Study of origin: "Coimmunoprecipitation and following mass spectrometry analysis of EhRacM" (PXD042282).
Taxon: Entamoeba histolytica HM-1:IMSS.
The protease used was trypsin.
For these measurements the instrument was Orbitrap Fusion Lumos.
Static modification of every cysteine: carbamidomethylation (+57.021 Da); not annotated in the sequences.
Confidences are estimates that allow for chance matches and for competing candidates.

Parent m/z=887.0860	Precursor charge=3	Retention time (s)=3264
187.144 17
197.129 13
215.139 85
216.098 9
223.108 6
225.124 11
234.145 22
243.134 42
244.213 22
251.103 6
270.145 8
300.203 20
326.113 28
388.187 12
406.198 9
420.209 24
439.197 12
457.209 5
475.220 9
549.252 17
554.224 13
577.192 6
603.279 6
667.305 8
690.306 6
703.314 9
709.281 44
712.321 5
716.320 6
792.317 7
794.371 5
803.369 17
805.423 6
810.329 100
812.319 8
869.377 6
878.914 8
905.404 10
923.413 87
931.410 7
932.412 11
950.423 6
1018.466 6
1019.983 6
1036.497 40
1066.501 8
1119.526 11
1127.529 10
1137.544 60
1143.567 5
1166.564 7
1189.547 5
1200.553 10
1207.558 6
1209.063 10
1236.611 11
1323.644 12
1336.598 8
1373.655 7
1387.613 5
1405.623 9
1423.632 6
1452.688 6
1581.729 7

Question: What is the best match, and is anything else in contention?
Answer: ELYSQSNQKEESVTLLTCEGESK
ID confidence: 0.99

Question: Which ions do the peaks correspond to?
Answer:
a2 215.139
int SQ 216.098
int YS-CO 223.108
b2-H2O 225.124
y2 234.145
b2 243.134
int YS 251.103
b3-H2O 388.187
b3 406.198
y4 420.209
b4-H2O 475.220
y5 549.252
b5-H2O 603.279
b6-H2O 690.306
b12-H2O++ 703.314
y6 709.281
b12++ 712.321
y7-H2O 792.317
b14-H2O++ 803.369
y7 810.329
y8-H2O 905.404
y8 923.413
b8-H2O 932.412
b8 950.423
y18++ 1019.983
y9 1036.497
y10-H2O 1119.526
y20++ 1127.529
y10 1137.544
b10-H2O 1189.547
y21-NH3++ 1200.553
b10 1207.558
y21++ 1209.063
y11 1236.611
y12 1323.644
b11 1336.598
b12-H2O 1405.623
b12 1423.632
y13 1452.688
y14 1581.729

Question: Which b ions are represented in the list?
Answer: b2, b3, b8, b10, b11 and b12.

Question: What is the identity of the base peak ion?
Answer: The m/z 810.329 peak is y7, meaning the last 7 residues (TCEGESK), charge 1+.

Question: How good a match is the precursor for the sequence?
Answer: Taking 887.0850 as the calculated m/z, the error equals +1.2 ppm.

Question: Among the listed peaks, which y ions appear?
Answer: y2, y4, y5, y6, y7, y8, y9, y10, y11, y12, y13, y14, y18, y20 and y21.